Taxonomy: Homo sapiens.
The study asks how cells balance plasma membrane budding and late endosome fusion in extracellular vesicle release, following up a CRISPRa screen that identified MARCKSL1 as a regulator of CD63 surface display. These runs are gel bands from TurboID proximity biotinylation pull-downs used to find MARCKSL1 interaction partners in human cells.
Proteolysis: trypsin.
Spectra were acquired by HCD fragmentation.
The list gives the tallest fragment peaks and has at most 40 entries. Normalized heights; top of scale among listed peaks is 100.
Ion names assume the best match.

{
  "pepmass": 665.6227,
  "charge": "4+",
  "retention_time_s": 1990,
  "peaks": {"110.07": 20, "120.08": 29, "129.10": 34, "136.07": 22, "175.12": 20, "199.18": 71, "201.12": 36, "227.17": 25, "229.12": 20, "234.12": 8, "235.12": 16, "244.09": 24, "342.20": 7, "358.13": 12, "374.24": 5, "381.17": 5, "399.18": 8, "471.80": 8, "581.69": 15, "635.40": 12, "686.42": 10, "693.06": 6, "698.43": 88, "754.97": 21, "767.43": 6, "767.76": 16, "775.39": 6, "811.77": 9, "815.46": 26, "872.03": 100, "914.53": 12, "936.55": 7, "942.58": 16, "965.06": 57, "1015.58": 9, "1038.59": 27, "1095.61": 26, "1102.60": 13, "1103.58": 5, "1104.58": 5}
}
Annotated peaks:
* 175.12 = y1
* 635.40 = y5
* 942.58 = y8
* 471.80 = y8²⁺
* 698.43 = y12²⁺
* 754.97 = y13²⁺
* 872.03 = y15²⁺
* 581.69 = y15³⁺
* 936.55 = y16²⁺
* 965.06 = y17²⁺
* 1038.59 = y18²⁺
* 1095.61 = y19²⁺
* 811.77 = y21³⁺
* 227.17 = b2
* 342.20 = b3
* 199.18 = a2
* 201.12 = internal LD-CO
* 229.12 = internal LD
* 235.12 = internal PH
* 244.09 = internal DQ
* 358.13 = internal DQN
* 110.07 = immonium H
* 120.08 = immonium F
Candidate: ILDQNFGEPHIPSRLPPLPLHIR
Est. probability: 0.99
Monoisotopic mass: 2658.4758 Da
Error: -5.3 ppm
Intensity explained: 77%
Protein match: Phosphatase and actin regulator 4 (PHACTR4, Q8IZ21)
Protein positions: 398-420
Taxon: Homo sapiens
Measured neutral mass: 2658.462 Da
Order not shown by the fragments: P9-H10, P12-L15, P16-L18, P19-I22